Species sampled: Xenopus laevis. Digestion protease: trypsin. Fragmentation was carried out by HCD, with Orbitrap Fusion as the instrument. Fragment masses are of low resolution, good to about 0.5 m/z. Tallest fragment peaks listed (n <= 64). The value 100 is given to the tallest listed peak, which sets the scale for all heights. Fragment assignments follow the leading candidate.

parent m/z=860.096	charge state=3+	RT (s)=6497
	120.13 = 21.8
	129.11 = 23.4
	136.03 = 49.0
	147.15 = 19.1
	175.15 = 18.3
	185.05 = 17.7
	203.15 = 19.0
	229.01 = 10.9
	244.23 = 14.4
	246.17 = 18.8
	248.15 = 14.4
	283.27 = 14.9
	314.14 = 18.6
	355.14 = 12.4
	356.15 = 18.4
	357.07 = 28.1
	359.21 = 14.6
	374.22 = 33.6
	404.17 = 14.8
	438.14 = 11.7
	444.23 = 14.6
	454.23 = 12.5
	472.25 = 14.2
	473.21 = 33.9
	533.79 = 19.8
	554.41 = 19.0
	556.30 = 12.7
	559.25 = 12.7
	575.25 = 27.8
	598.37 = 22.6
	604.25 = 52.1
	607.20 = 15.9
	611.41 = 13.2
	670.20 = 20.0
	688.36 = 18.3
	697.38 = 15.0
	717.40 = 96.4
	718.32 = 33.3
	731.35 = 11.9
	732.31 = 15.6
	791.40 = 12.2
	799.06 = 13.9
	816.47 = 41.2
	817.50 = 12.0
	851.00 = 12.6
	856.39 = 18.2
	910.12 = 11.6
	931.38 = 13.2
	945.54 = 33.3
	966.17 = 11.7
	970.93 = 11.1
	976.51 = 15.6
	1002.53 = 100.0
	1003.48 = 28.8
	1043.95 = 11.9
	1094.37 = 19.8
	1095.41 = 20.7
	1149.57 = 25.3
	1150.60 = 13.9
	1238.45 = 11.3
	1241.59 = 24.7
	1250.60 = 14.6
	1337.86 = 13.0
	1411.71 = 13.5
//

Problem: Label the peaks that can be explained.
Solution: 147.15 -> y1 +K, 246.17 -> y2 +V, 374.22 -> y3 +Q, 473.21 -> y4 +V, 604.25 -> y5 +M, 717.40 -> y6 +I, 359.21 -> y6^2+, 816.47 -> y7 +V, 945.54 -> y8 +E, 1002.53 -> y9 +G, 1149.57 -> y10 +F, 1250.60 -> y11 +T, 203.15 -> b2 +TT, 575.25 -> b5 +EQD, 688.36 -> b6 +L, 1241.59 -> b10, 129.11 -> y1-H2O, 185.05 -> b2-H2O, 314.14 -> b3-H2O, 670.20 -> b6-H2O, 175.15 -> a2, 931.38 -> b8 or b16^2+, 120.13 -> F immonium, 136.03 -> Y immonium, 718.32 -> y6 M+1, 1003.48 -> y9 M+1, 1150.60 -> y10 M+1

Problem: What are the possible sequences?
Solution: TTEQDLKDYFSTFGEVIMVQVK
Confidence in the match: 99%